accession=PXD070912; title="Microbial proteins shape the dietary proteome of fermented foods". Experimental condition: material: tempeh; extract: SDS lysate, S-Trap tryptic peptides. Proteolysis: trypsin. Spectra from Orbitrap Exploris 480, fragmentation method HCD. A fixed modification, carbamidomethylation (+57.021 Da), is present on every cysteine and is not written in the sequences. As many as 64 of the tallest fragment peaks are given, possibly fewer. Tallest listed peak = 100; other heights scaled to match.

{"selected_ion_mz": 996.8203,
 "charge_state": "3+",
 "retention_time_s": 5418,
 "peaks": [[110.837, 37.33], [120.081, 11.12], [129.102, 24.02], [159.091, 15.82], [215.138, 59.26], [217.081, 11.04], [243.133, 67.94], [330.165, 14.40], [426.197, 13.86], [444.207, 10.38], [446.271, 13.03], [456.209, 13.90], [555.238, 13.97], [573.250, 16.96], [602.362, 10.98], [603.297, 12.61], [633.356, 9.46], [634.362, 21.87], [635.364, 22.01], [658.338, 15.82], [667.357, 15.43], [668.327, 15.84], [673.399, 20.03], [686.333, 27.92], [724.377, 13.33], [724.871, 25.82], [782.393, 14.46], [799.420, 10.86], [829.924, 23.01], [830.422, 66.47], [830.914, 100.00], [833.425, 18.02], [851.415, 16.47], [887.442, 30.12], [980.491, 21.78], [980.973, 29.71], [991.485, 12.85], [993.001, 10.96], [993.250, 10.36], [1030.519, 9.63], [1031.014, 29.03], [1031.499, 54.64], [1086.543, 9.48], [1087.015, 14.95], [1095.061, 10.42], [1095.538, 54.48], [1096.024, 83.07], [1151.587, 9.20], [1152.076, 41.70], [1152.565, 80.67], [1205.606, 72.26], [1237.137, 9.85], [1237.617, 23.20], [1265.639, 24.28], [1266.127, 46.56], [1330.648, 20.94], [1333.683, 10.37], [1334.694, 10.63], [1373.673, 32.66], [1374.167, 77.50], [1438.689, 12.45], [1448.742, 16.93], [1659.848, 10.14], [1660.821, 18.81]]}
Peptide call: IESEGGLIETWNPNN(deam)KPFQCAGVALSR
Confidence: moderate, 75%
Other contenders: IESEGGLIETWNPN(deam)NKPFQCAGVALSR (very low, 20%)
Neutral mass: 2987.439 Da
Fragment matches (first sequence):
- imm F, 120.081
- imm W, 159.091
- a2, 215.138
- internal ES, 217.081
- b2, 243.133
- b3, 330.165
- y4, 446.271
- b6-H2O, 555.238
- b6, 573.250
- y6, 602.362
- y11²⁺, 603.297
- y12-H2O²⁺, 658.338
- y12²⁺, 667.357
- b7-H2O, 668.327
- y7, 673.399
- b7, 686.333
- y13²⁺, 724.871
- b8, 799.420
- y15²⁺, 830.422
- y8, 833.425
- y16²⁺, 887.442
- y17²⁺, 980.491
- y18²⁺, 1031.014
- y19-NH3²⁺, 1087.015
- y19²⁺, 1095.538
- y20²⁺, 1152.076
- y11, 1205.606
- y22²⁺, 1237.137
- y23²⁺, 1265.639
- y12, 1333.683
- y12+i, 1334.694
- y25²⁺, 1373.673
- y25²⁺+i, 1374.167
- y13, 1448.742
- y15, 1659.848